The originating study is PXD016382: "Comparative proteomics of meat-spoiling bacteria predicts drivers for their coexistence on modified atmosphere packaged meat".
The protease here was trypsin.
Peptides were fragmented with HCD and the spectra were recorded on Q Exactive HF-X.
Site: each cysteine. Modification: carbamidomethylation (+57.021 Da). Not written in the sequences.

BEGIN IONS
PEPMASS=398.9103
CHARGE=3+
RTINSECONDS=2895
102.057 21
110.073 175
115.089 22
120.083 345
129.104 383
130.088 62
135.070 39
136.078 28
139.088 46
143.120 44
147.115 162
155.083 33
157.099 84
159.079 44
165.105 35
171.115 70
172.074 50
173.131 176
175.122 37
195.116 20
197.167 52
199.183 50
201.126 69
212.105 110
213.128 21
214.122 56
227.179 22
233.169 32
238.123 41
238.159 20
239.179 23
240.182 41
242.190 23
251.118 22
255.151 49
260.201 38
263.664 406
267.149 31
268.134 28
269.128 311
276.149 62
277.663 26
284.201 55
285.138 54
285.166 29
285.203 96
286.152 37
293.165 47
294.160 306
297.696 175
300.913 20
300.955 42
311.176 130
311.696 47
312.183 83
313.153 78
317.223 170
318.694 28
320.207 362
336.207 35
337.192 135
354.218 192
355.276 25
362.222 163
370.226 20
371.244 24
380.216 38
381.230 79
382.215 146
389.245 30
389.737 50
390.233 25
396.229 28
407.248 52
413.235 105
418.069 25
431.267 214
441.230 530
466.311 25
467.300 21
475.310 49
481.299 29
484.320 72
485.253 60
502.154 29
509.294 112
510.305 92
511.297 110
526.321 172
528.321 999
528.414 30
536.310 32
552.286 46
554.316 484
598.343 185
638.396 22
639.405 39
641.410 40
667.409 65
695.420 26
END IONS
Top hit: GVHFILPNGIK
Probability correct: 99%
Monoisotopic mass: 1193.6921 Da; Error: +14.2 ppm; Explained intensity: 56%; Bond coverage: 9 of 10; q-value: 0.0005; Source protein: Mannose-6-phosphate isomerase (manA, A0AAW8R8Z0); Residues: 290-300; Observed mass: 1193.709 Da
Annotation:
110.073  imm(H)
120.083  imm(F)
129.104  a_2+
130.088  y_1-NH3+
139.088  b_2-H2O+
143.120  int. GI-CO
147.115  y_1+
157.099  b_2+
171.115  int. GI
172.074  int. NG
199.183  int. IL-CO
212.105  int. PN
227.179  int. IL
242.190  y_2-H2O+
260.201  y_2+
269.128  int. PNG
276.149  b_3-H2O+
277.663  b_5++
285.138  int. HF
294.160  b_3+
317.223  y_3+
382.215  int. LPNG
413.235  a_4+
431.267  y_4+
441.230  b_4+
511.297  y_5-NH3+
526.321  a_5+
528.321  y_5+
536.310  b_5-H2O+
554.316  b_5+
639.405  a_6+
641.410  y_6+
667.409  b_6+